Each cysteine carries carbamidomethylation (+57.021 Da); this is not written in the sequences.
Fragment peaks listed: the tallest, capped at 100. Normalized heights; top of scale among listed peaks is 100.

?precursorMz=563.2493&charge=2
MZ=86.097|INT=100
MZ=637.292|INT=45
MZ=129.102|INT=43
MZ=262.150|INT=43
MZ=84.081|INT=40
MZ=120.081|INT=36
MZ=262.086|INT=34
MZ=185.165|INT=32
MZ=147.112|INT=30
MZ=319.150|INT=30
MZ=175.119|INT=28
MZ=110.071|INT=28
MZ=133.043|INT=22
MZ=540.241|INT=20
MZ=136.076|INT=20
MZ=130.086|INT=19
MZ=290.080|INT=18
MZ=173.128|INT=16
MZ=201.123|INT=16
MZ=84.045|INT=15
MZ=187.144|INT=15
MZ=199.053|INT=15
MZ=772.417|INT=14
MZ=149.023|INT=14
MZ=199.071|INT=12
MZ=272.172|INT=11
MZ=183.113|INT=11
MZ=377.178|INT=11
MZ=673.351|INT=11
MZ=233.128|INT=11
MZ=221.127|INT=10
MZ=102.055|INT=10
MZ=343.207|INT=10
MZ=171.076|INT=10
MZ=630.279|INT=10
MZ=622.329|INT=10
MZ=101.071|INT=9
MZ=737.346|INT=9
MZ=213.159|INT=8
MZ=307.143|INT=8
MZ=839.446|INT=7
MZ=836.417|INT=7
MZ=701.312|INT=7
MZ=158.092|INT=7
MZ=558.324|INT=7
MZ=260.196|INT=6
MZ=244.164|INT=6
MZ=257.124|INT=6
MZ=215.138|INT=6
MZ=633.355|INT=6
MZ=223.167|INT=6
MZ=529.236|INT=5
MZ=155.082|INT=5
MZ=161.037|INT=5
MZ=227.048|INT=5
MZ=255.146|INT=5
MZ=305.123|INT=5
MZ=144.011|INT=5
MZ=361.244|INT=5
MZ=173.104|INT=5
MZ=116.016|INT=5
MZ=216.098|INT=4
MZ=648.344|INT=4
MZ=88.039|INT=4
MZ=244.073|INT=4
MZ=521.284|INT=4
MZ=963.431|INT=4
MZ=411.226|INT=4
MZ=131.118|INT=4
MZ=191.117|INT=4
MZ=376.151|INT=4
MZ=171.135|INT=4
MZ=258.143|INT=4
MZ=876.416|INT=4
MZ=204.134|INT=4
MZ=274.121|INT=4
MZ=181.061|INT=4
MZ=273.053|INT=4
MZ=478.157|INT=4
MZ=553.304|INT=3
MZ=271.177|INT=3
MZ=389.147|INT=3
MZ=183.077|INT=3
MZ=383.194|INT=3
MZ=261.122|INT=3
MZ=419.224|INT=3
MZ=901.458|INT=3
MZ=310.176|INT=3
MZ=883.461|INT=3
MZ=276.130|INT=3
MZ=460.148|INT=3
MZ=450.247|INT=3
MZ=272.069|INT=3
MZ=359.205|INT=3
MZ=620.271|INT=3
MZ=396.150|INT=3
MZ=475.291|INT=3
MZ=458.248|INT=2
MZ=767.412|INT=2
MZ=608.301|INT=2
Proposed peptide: CEVDM[+15.9949]NTLK
Estimated probability: 0.99
Could also be: none
Chemical formula: C44H76N12O18S2
Explained intensity: 38%
Bonds covered: 7 of 8
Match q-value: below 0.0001
Observed mass: 1124.484 Da
Fragment matches: 84.045 immonium E-H2O | 84.081 immonium K-NH3 | 86.097 immonium L/I | 88.039 immonium D | 102.055 immonium E | 129.102 y1-H2O | 130.086 y1-NH3 | 133.043 a1 | 147.112 y1 | 260.196 y2 | 262.086 a2 | 272.069 b2-H2O | 290.080 b2 | 361.244 y3 | 389.147 b3 | 475.291 y4 | 478.157 int(DM[+15.9949]NT) | 558.324 y5-CH4SO | 622.329 y5 | 673.351 y6-CH4SO | 737.346 y6 | 772.417 y7-CH4SO | 836.417 y7 | 901.458 y8-CH4SO

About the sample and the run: This one is from Schistosoma mansoni. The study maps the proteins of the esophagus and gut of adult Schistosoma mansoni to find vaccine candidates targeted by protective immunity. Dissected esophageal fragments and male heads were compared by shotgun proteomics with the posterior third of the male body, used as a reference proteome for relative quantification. Conditions of this sample: material: male head; time: adult, 45 days after mouse infection; sex: male. Proteins were proteolysed with trypsin.